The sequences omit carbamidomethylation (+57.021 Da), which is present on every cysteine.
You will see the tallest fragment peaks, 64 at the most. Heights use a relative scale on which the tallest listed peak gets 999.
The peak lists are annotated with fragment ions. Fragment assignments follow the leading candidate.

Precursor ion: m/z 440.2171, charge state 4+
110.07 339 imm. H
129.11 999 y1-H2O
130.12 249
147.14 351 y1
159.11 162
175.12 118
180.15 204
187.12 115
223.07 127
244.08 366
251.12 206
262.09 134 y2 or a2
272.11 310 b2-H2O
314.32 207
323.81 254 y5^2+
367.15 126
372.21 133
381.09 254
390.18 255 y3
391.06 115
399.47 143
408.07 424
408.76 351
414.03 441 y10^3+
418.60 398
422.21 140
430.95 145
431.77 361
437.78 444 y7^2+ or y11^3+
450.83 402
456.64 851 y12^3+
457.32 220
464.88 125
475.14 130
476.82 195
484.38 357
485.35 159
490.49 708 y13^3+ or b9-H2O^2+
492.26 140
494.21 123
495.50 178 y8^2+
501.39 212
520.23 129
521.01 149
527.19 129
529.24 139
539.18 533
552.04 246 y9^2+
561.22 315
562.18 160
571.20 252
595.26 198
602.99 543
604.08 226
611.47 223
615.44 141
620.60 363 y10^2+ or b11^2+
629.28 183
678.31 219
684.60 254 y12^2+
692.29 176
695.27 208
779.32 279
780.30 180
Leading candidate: ECTGAHIDIDKQKDK
Probability correct: 99%
Elemental formula: C72H120N22O27S
Intensity explained: 36%
Species: Mus musculus
Observed mass: 1756.839 Da

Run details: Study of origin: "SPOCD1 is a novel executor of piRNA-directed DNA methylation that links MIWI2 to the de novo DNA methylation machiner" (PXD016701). Sample species: Mus musculus. The study asks how the piRNA-guided protein MIWI2 directs de novo DNA methylation of young transposable elements in male foetal germ cells. Anti-HA affinity purifications from foetal testes of mice carrying HA-tagged SPOCD1 were compared with the same purification from wild-type testes to find SPOCD1-associated proteins, with lysates treated with benzonase. Recorded for this sample: material: foetal testis; time: embryonic day 16.5; genotype: Spocd1 HA-tagged (Spocd1HA/+); treatment: benzonase; extract: anti-HA immunoprecipitation. Proteolysis was carried out with trypsin. MS2 spectra: HCD, acquired on Orbitrap Fusion Lumos. Low-resolution MS/MS; allow 0.5 m/z on fragment masses.